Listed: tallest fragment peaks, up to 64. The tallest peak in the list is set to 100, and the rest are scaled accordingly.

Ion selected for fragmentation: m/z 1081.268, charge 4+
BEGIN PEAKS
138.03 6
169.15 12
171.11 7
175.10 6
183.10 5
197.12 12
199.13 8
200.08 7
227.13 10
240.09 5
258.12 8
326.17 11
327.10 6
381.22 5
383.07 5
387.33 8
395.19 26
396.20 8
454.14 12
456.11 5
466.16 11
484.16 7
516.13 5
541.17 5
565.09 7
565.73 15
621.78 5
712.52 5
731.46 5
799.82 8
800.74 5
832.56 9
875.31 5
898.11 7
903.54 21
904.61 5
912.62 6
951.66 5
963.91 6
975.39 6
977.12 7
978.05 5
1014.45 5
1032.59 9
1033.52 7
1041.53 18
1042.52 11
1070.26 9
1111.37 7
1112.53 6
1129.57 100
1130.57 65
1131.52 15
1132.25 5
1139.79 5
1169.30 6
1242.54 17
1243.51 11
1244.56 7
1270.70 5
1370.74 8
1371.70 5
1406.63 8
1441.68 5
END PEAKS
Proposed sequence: unassigned
Neutral mass: 4321.043 Da

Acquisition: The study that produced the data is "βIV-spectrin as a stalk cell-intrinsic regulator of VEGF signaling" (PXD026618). Derived from Mus musculus. Sample details: material: endothelial cells. The mass spectrometer used for acquisition was Orbitrap Fusion Lumos. Fragments were measured at unit resolution, so match them within 0.5 m/z.